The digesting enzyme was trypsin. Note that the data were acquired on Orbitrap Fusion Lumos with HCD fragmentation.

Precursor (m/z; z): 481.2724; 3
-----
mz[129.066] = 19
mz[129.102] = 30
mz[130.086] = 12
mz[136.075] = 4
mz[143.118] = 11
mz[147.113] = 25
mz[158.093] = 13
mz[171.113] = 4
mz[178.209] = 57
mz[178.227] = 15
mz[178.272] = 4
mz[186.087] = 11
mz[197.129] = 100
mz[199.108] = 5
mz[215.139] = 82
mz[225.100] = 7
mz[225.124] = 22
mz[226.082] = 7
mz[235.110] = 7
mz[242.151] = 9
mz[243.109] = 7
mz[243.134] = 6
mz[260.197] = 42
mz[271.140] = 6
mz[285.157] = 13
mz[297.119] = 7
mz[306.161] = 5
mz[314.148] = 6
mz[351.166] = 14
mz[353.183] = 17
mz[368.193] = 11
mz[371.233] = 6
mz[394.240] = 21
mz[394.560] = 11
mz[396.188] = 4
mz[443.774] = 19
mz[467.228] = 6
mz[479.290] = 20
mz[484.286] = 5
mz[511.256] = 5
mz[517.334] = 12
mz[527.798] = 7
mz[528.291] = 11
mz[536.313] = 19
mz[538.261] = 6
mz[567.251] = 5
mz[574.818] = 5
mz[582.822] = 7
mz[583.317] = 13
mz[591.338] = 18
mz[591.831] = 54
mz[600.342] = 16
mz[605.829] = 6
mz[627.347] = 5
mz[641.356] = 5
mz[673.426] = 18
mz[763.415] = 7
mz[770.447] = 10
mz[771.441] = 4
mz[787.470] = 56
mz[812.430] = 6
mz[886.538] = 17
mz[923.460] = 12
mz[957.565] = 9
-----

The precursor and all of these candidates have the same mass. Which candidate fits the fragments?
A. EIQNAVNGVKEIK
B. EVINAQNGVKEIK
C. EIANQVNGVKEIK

A: EIQNAVNGVKEIK. The number of matched b and y ions is 13 for A, 6 for B and 10 for C.

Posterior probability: 0.99
Fragment assignments: y1-H2O at 129.102, y1-NH3 at 130.086, int. AV-CO at 143.118, y1 at 147.113, int. NA-CO at 158.093, int. AV at 171.113, int. NA at 186.087, a2 at 215.139, b2-H2O at 225.124, int. IQ at 242.151, int. QN at 243.109, b2 at 243.134, y2 at 260.197, int. VNG at 271.140, int. NAV at 285.157, int. QNA at 314.148, b3-H2O at 353.183, y3-H2O at 371.233, y7^2+ at 394.240, y8^2+ at 443.774, b4-H2O at 467.228, y9^2+ at 479.290, y4 at 517.334, y10-NH3^2+ at 527.798, y10^2+ at 536.313, b5-H2O at 538.261, y11-H2O^2+ at 591.338, y11-NH3^2+ at 591.831, y11^2+ at 600.342, y6 at 673.426, y7-NH3 at 770.447, y7 at 787.470, y8 at 886.538, y9 at 957.565